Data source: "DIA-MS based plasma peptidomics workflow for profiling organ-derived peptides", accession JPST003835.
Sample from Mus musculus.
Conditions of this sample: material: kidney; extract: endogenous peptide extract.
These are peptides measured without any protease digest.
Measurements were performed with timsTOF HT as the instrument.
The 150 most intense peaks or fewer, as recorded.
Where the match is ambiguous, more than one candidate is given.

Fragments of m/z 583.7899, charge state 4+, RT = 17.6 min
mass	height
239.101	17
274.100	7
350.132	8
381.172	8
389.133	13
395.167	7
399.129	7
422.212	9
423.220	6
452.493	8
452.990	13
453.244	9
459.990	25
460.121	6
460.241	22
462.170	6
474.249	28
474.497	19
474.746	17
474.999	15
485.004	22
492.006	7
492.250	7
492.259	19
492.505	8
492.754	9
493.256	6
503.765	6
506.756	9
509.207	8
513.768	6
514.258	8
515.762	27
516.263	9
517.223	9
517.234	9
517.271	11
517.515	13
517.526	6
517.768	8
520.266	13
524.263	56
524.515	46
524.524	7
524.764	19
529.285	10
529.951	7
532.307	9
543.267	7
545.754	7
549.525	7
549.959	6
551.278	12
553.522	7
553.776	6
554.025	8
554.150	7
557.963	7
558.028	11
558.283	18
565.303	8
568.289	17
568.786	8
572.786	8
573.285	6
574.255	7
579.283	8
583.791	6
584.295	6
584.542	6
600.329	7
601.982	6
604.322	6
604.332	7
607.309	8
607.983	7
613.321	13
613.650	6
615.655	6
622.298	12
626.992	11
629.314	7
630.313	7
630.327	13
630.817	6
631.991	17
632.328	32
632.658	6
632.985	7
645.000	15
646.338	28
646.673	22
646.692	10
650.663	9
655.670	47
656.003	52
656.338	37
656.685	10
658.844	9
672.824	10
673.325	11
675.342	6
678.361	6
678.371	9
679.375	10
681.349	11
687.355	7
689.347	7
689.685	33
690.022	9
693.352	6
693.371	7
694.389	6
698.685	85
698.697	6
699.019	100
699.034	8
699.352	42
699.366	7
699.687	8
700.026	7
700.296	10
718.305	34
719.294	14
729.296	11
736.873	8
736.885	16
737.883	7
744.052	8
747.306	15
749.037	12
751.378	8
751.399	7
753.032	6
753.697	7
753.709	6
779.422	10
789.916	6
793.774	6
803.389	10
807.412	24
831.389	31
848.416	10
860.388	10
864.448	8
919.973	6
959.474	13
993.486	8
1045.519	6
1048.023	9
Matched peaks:
239.101	y2
747.306	y8
860.388	y9
1045.519	y11
751.378	y15^2+
749.037	y22^3+
274.100	b3
389.133	b4
517.223	b5
718.305	b7
831.389	b8
959.474	b9
515.762	b10^2+
551.278	b11^2+
672.824	b13^2+
736.873	b14^2+
529.285	b15^3+
631.991	b19^3+
655.670	b20^3+
698.685	b21^3+
753.032	b22^3+
350.132	y3-H2O
729.296	y8-H2O
514.258	y11-H2O^2+
700.296	b7-H2O
506.756	b10-H2O^2+
803.389	a8
579.283	p-H2O^4+
583.791	p^4+
395.167	internal HGAE
516.263	b10^2+ isotope
632.328	b19^3+ isotope
632.658	b19^3+ 2nd isotope
656.003	b20^3+ isotope
656.338	b20^3+ 2nd isotope
673.325	b13^2+ isotope
699.019	b21^3+ isotope
699.352	b21^3+ 2nd isotope
699.687	b21^3+ 3rd isotope
Potential peptides:
1) SGEDKSNIKAAWGKIGGHGAEYG | 99%
Modified residues: none | Elemental formula: C101H154N30O34 | Share of listed intensity explained: 39% | Backbone bonds with an ion: 17 of 22 | Residues the ladder does not order: G2-E3, S6-N7, G16-G19